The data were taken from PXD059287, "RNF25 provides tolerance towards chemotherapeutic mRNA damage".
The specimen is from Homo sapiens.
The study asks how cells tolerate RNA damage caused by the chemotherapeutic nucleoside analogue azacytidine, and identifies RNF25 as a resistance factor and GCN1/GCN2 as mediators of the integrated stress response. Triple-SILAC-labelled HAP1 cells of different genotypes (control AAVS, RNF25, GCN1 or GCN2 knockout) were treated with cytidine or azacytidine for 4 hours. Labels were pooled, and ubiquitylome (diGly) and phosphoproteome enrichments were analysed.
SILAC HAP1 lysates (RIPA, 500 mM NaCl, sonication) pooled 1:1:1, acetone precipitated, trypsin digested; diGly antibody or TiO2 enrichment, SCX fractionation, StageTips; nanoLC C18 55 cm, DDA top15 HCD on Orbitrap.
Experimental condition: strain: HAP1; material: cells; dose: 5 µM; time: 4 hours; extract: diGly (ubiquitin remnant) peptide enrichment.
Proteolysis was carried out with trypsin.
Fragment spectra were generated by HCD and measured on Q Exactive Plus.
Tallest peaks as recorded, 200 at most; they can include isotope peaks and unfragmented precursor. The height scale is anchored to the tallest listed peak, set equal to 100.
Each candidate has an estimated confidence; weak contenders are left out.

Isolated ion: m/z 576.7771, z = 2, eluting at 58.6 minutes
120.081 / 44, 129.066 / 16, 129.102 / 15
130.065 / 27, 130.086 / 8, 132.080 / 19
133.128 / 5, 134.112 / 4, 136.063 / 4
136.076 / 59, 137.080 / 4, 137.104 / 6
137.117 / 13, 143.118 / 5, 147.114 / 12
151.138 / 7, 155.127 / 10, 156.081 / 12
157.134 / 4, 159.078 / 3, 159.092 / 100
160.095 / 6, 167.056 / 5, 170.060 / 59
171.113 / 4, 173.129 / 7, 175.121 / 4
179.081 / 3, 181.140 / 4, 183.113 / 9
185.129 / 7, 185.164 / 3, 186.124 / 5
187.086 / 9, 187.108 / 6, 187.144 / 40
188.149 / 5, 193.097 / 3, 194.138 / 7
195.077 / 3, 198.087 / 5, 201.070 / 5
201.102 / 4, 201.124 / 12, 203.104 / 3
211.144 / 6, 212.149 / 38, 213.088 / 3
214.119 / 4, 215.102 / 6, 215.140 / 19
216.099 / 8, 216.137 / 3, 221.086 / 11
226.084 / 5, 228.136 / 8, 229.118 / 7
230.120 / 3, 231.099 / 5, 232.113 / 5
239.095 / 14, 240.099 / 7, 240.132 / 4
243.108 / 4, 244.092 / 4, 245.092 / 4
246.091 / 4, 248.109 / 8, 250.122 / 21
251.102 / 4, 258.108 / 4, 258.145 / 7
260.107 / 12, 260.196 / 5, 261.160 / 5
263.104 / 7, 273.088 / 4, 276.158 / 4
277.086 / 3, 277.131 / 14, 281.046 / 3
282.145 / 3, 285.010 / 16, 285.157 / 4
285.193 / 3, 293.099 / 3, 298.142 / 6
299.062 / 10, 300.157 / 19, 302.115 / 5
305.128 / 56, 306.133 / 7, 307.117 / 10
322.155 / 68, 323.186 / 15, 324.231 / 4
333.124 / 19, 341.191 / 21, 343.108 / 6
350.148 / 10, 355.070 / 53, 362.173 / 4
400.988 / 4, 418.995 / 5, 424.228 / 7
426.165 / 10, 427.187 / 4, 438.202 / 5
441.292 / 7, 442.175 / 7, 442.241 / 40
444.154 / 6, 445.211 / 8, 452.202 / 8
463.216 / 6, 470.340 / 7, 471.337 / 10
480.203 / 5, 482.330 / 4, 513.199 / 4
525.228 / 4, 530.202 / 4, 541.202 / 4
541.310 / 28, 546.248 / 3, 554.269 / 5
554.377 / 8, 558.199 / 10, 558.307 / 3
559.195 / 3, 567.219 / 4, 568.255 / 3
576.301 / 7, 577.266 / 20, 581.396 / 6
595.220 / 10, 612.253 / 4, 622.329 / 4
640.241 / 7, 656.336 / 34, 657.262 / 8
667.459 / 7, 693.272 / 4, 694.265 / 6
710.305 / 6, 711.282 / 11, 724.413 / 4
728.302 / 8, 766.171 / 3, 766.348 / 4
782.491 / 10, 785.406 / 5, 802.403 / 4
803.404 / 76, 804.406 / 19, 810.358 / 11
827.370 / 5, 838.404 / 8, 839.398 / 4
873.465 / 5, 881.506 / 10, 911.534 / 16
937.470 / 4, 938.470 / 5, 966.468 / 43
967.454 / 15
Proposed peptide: WYFDVTEGK[Label:13C(6)15N(2)]
Assignment confidence: 99%
Mods: a heavy SILAC label on K9
Molecular formula: C49[13C]6H73N9[15N]2O16
Explained intensity: 35%
Bonds covered: 8 of 8
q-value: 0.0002
Peak labels: 155.13 y1 | 212.15 y2 | 341.19 y3 | 442.24 y4 | 541.31 y5 | 656.34 y6 | 803.40 y7 | 966.47 y8 | 350.15 b2 | 612.25 b4 | 137.12 y1-18 | 194.14 y2-18 | 424.23 y4-18 | 322.16 a2 | 362.17 FDV internal | 426.17 YFD internal | 463.22 FDVT internal | 120.08 Imm-F | 136.08 Imm-Y | 159.09 Imm-W | 137.08 Imm-Y+i | 160.10 Imm-W+i | 804.41 y7+i